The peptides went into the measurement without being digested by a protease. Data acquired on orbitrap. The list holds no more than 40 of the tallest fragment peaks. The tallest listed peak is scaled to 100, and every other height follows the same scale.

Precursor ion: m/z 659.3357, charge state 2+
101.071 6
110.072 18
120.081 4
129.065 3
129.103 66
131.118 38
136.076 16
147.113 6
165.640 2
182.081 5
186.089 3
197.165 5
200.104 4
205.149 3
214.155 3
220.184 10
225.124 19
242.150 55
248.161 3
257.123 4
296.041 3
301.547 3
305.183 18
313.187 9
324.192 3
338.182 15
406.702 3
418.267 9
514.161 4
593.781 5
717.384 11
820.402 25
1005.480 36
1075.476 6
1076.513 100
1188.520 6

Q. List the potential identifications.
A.
  IQAGQCGNQIGTK, confident

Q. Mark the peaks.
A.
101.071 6 imm(Q)
110.072 18 n/a
120.081 4 n/a
129.065 3 int. AG
129.103 66 y1-H2O
131.118 38 n/a
136.076 16 n/a
147.113 6 y1
165.640 2 n/a
182.081 5 n/a
186.089 3 int. GQ
197.165 5 n/a
200.104 4 int. QA
205.149 3 n/a
214.155 3 a2
220.184 10 n/a
225.124 19 b2-NH3
242.150 55 b2
248.161 3 y2
257.123 4 int. QAG
296.041 3 n/a
301.547 3 n/a
305.183 18 y3
313.187 9 b3
324.192 3 n/a
338.182 15 n/a
406.702 3 n/a
418.267 9 y4
514.161 4 n/a
593.781 5 y12-H2O++
717.384 11 y7
820.402 25 y8
1005.480 36 y10
1075.476 6 n/a
1076.513 100 y11
1188.520 6 n/a

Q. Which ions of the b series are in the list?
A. b2 and b3.

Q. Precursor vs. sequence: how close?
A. A theoretical m/z of 659.3326 puts the error at +4.7 ppm.

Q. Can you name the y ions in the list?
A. y1, y2, y3, y4, y7, y8, y10 and y11.